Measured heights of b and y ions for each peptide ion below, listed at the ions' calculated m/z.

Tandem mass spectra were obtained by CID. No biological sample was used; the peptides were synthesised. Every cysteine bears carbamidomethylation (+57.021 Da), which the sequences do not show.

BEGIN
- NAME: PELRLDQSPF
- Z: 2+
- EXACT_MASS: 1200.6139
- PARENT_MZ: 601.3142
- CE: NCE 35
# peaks
227.103 : 0.06 = b2 / 263.139 : 0.64 = y2 / 340.187 : 0.02 = b3 / 350.171 : 0.16 = y3 / 362.703 : 0.02 = b6 2+ / 426.732 : 0.04 = b7 2+
431.725 : 0.01 = y7 2+ / 470.248 : 0.11 = b8 2+ / 478.230 : 0.05 = y4 / 488.267 : 0.03 = y8 2+ / 496.288 : 0.12 = b4 / 518.775 : 0.21 = b9 2+
552.788 : 0.11 = y9 2+ / 593.257 : 0.17 = y5 / 609.372 : 0.04 = b5 / 706.341 : 0.03 = y6 / 724.399 : 0.28 = b6 / 852.457 : 0.38 = b7
862.442 : 0.04 = y7 / 939.489 : 1.00 = b8 / 975.526 : 0.11 = y8 / 1104.568 : 0.03 = y9
END

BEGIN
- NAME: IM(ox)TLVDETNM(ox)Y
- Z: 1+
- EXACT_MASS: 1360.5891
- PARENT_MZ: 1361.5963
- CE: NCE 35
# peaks
443.159 : 0.10 = y3 / 475.258 : 0.06 = b4 / 544.207 : 0.16 = y4 / 574.327 : 0.18 = b5 / 673.250 : 0.11 = y5 / 689.354 : 0.27 = b6
788.277 : 0.61 = y6 / 818.396 : 0.26 = b7 / 887.345 : 0.38 = y7 / 919.444 : 0.27 = b8 / 1000.429 : 0.18 = y8 / 1033.487 : 0.37 = b9
1101.477 : 0.41 = y9 / 1180.522 : 1.00 = b10 / 1248.512 : 0.04 = y10
END

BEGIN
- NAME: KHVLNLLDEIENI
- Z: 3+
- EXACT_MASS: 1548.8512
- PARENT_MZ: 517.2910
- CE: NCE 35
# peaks
246.145 : 0.06 = y2 / 375.187 : 0.02 = y3 / 409.766 : 0.03 = b7 2+ / 467.279 : 0.02 = b8 2+ / 531.801 : 0.08 = b9 2+ / 588.343 : 0.21 = b10 2+
652.864 : 0.52 = b11 2+ / 709.886 : 1.00 = b12 2+ / 711.385 : 0.44 = y12 2+
END

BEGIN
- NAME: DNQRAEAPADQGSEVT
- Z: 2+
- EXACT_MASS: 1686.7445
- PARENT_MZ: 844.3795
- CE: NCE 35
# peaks
514.237 : 0.02 = b4 / 585.274 : 0.02 = b5 / 620.289 : 0.03 = y6 / 670.795 : 0.02 = b13 2+ / 714.317 : 0.15 = b6 / 735.316 : 0.13 = y7
785.354 : 1.00 = b7 / 786.866 : 0.12 = y15 2+ / 903.405 : 0.36 = y9 / 953.444 : 0.06 = b9 / 974.443 : 0.11 = y10 / 1068.470 : 0.06 = b10
1103.485 : 0.01 = y11 / 1174.522 : 0.01 = y12 / 1196.529 : 0.05 = b11 / 1253.551 : 0.01 = b12 / 1340.583 : 0.01 = b13
END

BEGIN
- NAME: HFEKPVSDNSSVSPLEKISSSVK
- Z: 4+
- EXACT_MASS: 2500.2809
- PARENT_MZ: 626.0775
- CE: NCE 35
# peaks
246.181 : 0.05 = y2 / 271.640 : 0.02 = b4 2+ / 285.135 : 0.30 = b2 / 314.156 : 0.03 = b8 3+ / 320.166 : 0.03 = b5 2+ / 333.213 : 0.03 = y3
352.170 : 0.03 = b9 3+ / 363.217 : 0.02 = y10 3+ / 369.700 : 0.23 = b6 2+ / 374.732 : 0.10 = y7 2+ / 381.181 : 0.03 = b10 3+ / 392.227 : 0.03 = y11 3+
410.191 : 0.03 = b11 3+ / 413.216 : 0.11 = b7 2+ / 414.177 : 0.05 = b3 / 420.245 : 0.07 = y4 / 425.250 : 0.03 = y12 3+ / 439.253 : 0.08 = y8 2+
454.261 : 0.05 = y13 3+ / 470.730 : 0.44 = b8 2+ / 472.225 : 0.10 = b13 3+ / 483.272 : 0.05 = y14 3+ / 495.795 : 0.13 = y9 2+ / 504.576 : 0.07 = b14 3+
507.277 : 0.36 = y5 / 521.286 : 0.11 = y15 3+ / 527.751 : 0.08 = b9 2+ / 542.272 : 0.08 = b4 / 544.322 : 0.69 = y10 2+ / 559.628 : 0.07 = y16 3+
571.267 : 0.28 = b10 2+ / 585.285 : 0.15 = b16 3+ / 587.838 : 0.85 = y11 2+ / 588.639 : 0.36 = y17 3+ / 614.783 : 0.36 = b11 2+ / 620.361 : 0.61 = y6
637.372 : 0.18 = y12 2+ / 639.325 : 0.05 = b5 / 654.013 : 0.13 = y19 3+ / 664.318 : 0.18 = b12 2+ / 665.678 : 0.16 = b18 3+ / 680.888 : 0.49 = y13 2+
694.688 : 0.07 = b19 3+ / 696.711 : 0.28 = y20 3+ / 707.833 : 0.44 = b13 2+ / 723.699 : 0.05 = b20 3+ / 724.404 : 0.54 = y14 2+ / 738.393 : 0.10 = b6
739.725 : 0.15 = y21 3+ / 748.456 : 0.34 = y7 / 752.710 : 0.03 = b21 3+ / 756.360 : 0.07 = b14 2+ / 781.425 : 0.82 = y15 2+ / 785.732 : 0.10 = b22 3+
788.748 : 1.00 = y22 3+ / 812.902 : 0.28 = b15 2+ / 825.425 : 0.16 = b7 / 838.939 : 0.15 = y16 2+ / 877.499 : 0.74 = y8 / 882.455 : 0.59 = y17 2+
940.452 : 0.03 = b8 / 941.471 : 0.11 = b17 2+ / 980.515 : 0.49 = y19 2+ / 990.583 : 0.08 = y9 / 1054.495 : 0.03 = b9 / 1085.045 : 0.02 = b20 2+
1087.636 : 0.18 = y10 / 1174.668 : 0.10 = y11
END

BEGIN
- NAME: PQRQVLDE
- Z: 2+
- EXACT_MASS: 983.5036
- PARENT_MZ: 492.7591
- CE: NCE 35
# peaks
148.060 : 0.03 = y1 / 226.119 : 0.03 = b2 / 255.643 : 0.02 = b4 2+ / 263.087 : 0.13 = y2 / 305.177 : 0.07 = b5 2+ / 361.719 : 0.14 = b6 2+
376.171 : 0.05 = y3 / 380.203 : 0.03 = y6 2+ / 382.220 : 0.04 = b3 / 419.233 : 1.00 = b7 2+ / 444.233 : 0.03 = y7 2+ / 475.240 : 0.11 = y4
510.278 : 0.04 = b4 / 603.298 : 0.02 = y5 / 609.347 : 0.23 = b5 / 722.431 : 0.30 = b6 / 759.400 : 0.08 = y6 / 837.458 : 0.09 = b7
887.458 : 0.03 = y7
END

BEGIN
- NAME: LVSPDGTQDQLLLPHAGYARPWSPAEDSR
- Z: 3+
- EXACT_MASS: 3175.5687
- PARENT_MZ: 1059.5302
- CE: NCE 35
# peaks
512.271 : 0.01 = b5 / 600.791 : 0.02 = y10 2+ / 636.310 : 0.02 = y11 2+ / 674.310 : 0.02 = y6 / 746.352 : 0.08 = y13 2+ / 781.871 : 0.07 = y14 2+
798.399 : 0.02 = b8 / 843.446 : 0.01 = b16 2+ / 850.400 : 0.05 = y15 2+ / 871.957 : 0.02 = b17 2+ / 898.927 : 0.77 = y16 2+ / 913.426 : 0.05 = b9
947.422 : 0.03 = y8 / 955.469 : 0.43 = y17 2+ / 989.007 : 1.00 = b19 2+ / 1012.011 : 0.14 = y18 2+ / 1041.485 : 0.10 = b10 / 1044.474 : 0.06 = y9
1068.553 : 0.07 = y19 2+ / 1115.584 : 0.01 = b21 2+ / 1132.582 : 0.24 = y20 2+ / 1154.569 : 0.03 = b11 / 1190.096 : 0.14 = y21 2+ / 1208.624 : 0.01 = b22 2+
1252.140 : 0.30 = b23 2+ / 1254.125 : 0.31 = y22 2+ / 1267.653 : 0.06 = b12 / 1271.613 : 0.01 = y11 / 1304.649 : 0.05 = y23 2+ / 1333.160 : 0.10 = y24 2+
1380.737 : 0.10 = b13 / 1390.673 : 0.06 = y25 2+ / 1439.199 : 0.21 = y26 2+ / 1458.220 : 0.29 = b27 2+ / 1482.715 : 0.19 = y27 2+ / 1501.736 : 0.01 = b28 2+
1614.849 : 0.01 = b15 / 1685.886 : 0.02 = b16
END

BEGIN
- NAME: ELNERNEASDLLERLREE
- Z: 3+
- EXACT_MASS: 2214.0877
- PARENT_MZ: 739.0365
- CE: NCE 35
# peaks
351.698 : 0.20 = y5 2+ / 416.220 : 0.03 = y6 2+ / 433.204 : 0.04 = y3 / 443.207 : 0.01 = b7 2+ / 472.762 : 0.02 = y7 2+ / 522.241 : 0.01 = b9 2+
529.304 : 1.00 = y8 2+ / 546.288 : 0.09 = y4 / 579.755 : 0.02 = b10 2+ / 586.817 : 0.04 = y9 2+ / 630.333 : 0.03 = y10 2+ / 636.297 : 0.02 = b11 2+
642.321 : 0.08 = b5 / 665.852 : 0.16 = y11 2+ / 702.389 : 0.02 = y5 / 756.363 : 0.03 = b6 / 757.360 : 0.02 = b13 2+ / 787.394 : 0.22 = y13 2+
831.432 : 0.02 = y6 / 835.411 : 0.09 = b14 2+ / 865.445 : 0.03 = y14 2+ / 885.406 : 0.13 = b7 / 891.953 : 0.05 = b15 2+ / 929.966 : 0.03 = y15 2+
944.516 : 0.02 = y7 / 956.443 : 0.05 = b8 / 970.003 : 0.04 = b16 2+ / 986.988 : 0.02 = y16 2+ / 1034.525 : 0.05 = b17 2+ / 1043.475 : 0.02 = b9
1057.600 : 0.01 = y8 / 1158.502 : 0.51 = b10 / 1271.586 : 0.03 = b11 / 1513.713 : 0.04 = b13
END

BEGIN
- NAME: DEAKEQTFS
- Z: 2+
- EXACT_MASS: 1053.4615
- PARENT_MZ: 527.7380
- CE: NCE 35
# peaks
222.608 : 0.02 = b4 2+ / 245.077 : 0.28 = b2 / 253.118 : 0.17 = y2 / 316.114 : 0.13 = b3 / 354.166 : 0.09 = y3 / 401.682 : 0.06 = b7 2+
444.209 : 0.09 = b4 / 470.225 : 0.08 = y8 2+ / 475.217 : 1.00 = b8 2+ / 482.225 : 0.09 = y4 / 573.251 : 0.06 = b5 / 611.267 : 0.08 = y5
701.310 : 0.23 = b6 / 739.362 : 0.19 = y6 / 802.358 : 0.55 = b7 / 810.399 : 0.60 = y7 / 949.426 : 0.13 = b8
END

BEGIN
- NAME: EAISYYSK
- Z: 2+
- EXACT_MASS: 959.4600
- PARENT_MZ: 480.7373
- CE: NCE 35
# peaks
147.113 : 0.05 = y1 / 201.087 : 0.05 = b2 / 234.145 : 0.14 = y2 / 314.171 : 0.02 = b3 / 380.697 : 0.30 = y6 2+ / 397.208 : 0.66 = y3
560.271 : 0.45 = y4 / 647.304 : 1.00 = y5 / 760.388 : 0.09 = y6
END